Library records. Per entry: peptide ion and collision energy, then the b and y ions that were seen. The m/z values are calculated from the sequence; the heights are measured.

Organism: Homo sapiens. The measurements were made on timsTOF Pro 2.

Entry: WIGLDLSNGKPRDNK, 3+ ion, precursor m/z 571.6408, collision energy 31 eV
300.171	30	b2
315.172	14	y5^2+
379.219	20	y6^2+
407.730	34	y7^2+
464.752	73	y8^2+
508.268	49	y9^2+
564.810	36	y10^2+
622.323	44	y11^2+
629.337	21	y5
678.865	9	y12^2+
698.387	22	b6
707.376	100	y13^2+
757.432	26	y6
763.918	65	y14^2+
785.419	8	b7
814.453	34	y7
928.496	35	y8
1015.528	33	y9
1243.639	27	y11
1356.723	28	y12

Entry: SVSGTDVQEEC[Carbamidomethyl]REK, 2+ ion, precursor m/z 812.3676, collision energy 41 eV
432.209	16	b5
547.236	53	b6
592.287	60	y4
646.304	21	b7
721.330	100	y5
850.372	22	y6
903.405	36	b9
978.431	43	y7
1077.499	7	y8
1192.479	40	b11
1192.526	27	y9
1293.574	28	y10
1437.627	40	y12

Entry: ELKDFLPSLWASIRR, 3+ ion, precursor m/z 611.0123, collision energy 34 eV
543.314	100	y9^2+
599.856	53	y10^2+
615.332	40	b10^2+
673.391	47	y11^2+
730.904	88	y12^2+
794.952	66	y13^2+
901.537	74	y7
988.569	45	y8
1085.621	45	y9

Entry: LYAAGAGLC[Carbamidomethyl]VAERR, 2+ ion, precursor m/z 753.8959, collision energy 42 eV
277.155	78	b2
331.220	24	y2
348.192	100	b3
531.300	72	y4
604.309	72	b7
717.393	41	b8
790.399	45	y6
1088.563	76	y10
1159.600	57	y11
1176.572	64	b12
1230.637	67	y12
1332.673	73	b13

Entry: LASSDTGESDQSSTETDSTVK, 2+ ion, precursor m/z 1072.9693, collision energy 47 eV
347.229	80	y3
549.288	71	y5
575.267	64	b6
650.336	48	y6
761.331	89	b8
779.378	9	y7
880.426	64	y8
963.390	52	b10
967.458	66	y9
1091.449	75	b11
1182.548	48	y11
1265.513	48	b13
1297.575	100	y12
1384.607	75	y13
1596.651	10	b16

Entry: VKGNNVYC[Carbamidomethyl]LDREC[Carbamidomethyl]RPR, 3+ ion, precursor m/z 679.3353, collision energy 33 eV
294.655	72	y4^2+
399.235	27	b4
437.227	100	y6^2+
494.741	68	y7^2+
551.283	94	y8^2+
612.346	48	b6
660.330	82	b11^2+
712.830	81	y10^2+
876.407	92	y13^2+
904.918	43	y14^2+
968.965	56	y15^2+
1163.551	39	b10

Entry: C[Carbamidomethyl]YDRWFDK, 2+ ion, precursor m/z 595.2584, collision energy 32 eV
262.140	80	y2
324.101	56	b2
409.208	48	y3
439.128	58	b3
595.229	67	b4
595.287	100	y4
751.389	46	y5
781.309	51	b5
866.416	58	y6
928.377	51	b6
1029.479	43	y7
1043.404	46	b7

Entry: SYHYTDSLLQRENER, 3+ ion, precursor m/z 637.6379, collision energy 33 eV
388.162	58	b3
547.247	48	y4
551.225	17	b4
572.807	73	y9^2+
630.321	92	y10^2+
680.844	100	y11^2+
703.348	33	y5
762.376	69	y12^2+
767.299	45	b6
830.906	83	y13^2+
831.407	90	y6
854.332	66	b7

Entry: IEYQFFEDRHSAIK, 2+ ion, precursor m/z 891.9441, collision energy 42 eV
243.134	88	b2
331.234	100	y3
406.197	45	b3
418.266	88	y4
534.256	84	b4
555.325	42	y5
681.324	93	b5
711.426	55	y6
826.453	26	y7
955.496	47	y8
1072.462	73	b8
1102.564	53	y9

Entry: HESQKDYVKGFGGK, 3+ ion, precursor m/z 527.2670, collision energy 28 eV
267.109	35	b2
354.141	45	b3
428.240	50	y8^2+
444.696	97	b7^2+
465.246	58	y5
482.199	28	b4
558.278	100	b9^2+
586.788	85	b10^2+
593.341	42	y6
610.294	43	b5
657.346	76	y12^2+
688.833	81	b12^2+
692.409	43	y7
717.344	48	b13^2+
721.867	67	y13^2+
725.321	71	b6
855.472	44	y8
970.499	62	y9
987.453	47	b8
1098.594	91	y10
1115.548	30	b9

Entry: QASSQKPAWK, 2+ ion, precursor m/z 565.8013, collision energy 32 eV
333.192	76	y2
404.229	100	y3
501.282	57	y4
629.377	22	y5
757.436	67	y6
844.468	22	y7
931.500	62	y8
984.490	44	b9
1002.537	58	y9

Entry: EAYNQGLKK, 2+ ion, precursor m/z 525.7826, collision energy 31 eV
364.150	70	b3
388.292	75	y3
445.313	100	y4
573.372	73	y5
606.252	70	b5
687.415	93	y6
776.357	43	b7
850.478	86	y7
904.452	10	b8
921.515	67	y8